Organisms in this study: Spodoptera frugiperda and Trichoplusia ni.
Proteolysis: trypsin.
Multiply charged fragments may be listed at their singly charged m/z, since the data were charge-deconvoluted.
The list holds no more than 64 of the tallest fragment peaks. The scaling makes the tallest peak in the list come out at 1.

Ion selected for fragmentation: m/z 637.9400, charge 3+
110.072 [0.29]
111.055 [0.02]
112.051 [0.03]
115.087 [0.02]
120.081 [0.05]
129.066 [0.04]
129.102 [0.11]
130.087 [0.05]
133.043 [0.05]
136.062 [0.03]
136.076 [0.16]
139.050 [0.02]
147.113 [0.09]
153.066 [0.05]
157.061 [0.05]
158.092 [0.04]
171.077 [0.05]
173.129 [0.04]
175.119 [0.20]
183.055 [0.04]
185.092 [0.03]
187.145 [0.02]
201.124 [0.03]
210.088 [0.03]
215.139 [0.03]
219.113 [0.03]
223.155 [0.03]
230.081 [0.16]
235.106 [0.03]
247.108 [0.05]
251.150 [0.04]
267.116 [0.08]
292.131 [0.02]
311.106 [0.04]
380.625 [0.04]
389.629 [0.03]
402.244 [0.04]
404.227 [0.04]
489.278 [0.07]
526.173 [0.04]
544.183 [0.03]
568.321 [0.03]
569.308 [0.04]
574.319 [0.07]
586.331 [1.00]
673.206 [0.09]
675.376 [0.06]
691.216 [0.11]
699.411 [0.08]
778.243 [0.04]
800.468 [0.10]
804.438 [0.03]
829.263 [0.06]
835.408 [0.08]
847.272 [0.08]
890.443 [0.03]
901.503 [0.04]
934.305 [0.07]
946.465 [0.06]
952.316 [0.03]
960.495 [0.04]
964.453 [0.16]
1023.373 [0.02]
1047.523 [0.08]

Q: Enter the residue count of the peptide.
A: It contains 18 residues.

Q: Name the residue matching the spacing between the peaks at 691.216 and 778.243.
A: The interval measures 87.027 and matches serine (S), residue mass 87.032.

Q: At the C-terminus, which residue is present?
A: R = arginine.

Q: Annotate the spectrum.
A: y1 at 175.12, y4 at 402.24, y5 at 489.28, y6 at 586.33, y7 at 699.41, y8 at 800.47, y9 at 960.50, y10 at 1047.52, b5 at 544.18, b6 at 691.22, b7 at 778.24, b7++ at 389.63, b9 at 952.32, y1-NH3 at 158.09, y6-H2O at 568.32, y6-NH3 at 569.31, b5-H2O at 526.17, b6-H2O at 673.21, b7-H2O++ at 380.63, b8-H2O at 847.27, b9-H2O at 934.31, internal PS at 185.09, internal TL-CO at 187.15, internal TL at 215.14, imm H at 110.07, imm C(cam) at 133.04

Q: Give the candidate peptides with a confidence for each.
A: HM[+15.9949]GDSM[+15.9949]SSSC[+57.0215]TLPSGGLR
Chance of being right: 99%